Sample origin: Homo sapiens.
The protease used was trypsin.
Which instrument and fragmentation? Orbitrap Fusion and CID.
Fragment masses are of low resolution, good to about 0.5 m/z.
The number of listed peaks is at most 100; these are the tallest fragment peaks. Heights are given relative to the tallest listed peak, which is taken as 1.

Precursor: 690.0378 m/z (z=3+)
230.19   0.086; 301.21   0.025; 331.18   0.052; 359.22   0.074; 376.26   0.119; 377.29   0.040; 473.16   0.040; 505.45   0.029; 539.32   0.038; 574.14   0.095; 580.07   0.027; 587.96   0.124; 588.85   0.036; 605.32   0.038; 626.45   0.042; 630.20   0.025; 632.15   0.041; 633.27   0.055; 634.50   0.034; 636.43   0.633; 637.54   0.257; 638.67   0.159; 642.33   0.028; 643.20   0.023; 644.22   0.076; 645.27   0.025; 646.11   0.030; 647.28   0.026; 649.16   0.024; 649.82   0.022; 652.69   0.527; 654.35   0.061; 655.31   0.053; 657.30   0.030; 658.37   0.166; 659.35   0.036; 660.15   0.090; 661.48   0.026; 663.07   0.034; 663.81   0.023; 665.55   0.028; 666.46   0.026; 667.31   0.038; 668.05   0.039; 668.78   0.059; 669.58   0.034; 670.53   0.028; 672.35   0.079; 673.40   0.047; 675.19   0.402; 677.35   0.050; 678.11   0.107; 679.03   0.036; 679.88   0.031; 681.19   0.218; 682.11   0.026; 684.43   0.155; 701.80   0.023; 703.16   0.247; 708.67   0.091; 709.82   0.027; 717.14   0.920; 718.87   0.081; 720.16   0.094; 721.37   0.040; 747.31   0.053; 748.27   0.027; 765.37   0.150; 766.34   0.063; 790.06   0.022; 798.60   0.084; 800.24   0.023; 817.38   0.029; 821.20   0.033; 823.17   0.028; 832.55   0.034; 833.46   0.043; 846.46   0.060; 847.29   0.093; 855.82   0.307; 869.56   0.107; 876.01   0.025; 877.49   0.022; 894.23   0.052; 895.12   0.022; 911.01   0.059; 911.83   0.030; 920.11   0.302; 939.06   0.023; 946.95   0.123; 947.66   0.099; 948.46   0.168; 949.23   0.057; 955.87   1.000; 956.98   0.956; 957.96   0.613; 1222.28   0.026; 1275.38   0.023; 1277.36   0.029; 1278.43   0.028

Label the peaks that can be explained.
- 717.14: b_8++
- 636.43: y_3+
- 652.69: b_7++
- 675.19: y_7++
- 855.82: y_10++
- 637.54: y_3+ isotope
- 703.16: b_4-NH3+
- 684.43: p-H2O+++
- 765.37: y_4+ or b_9++
- 587.96: b_6++
- 376.26: y_1+
- 720.16: b_4+
- 798.60: y_9++
- 718.87: y_8++
- 633.27: b_3+
- 331.18: a_1+
- 626.45: y_6++
- 377.29: y_1+ isotope
- 473.16: b_2+
- 539.32: y_2+
- 605.32: a_3+
- 817.38: b_5+

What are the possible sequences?
[+229.1629]-ENC[+57.0215]SPK[+229.1629]EEPYK[+229.1629] [99%]

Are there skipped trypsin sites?
The missed-cleavage count is 1, with no cut after K6.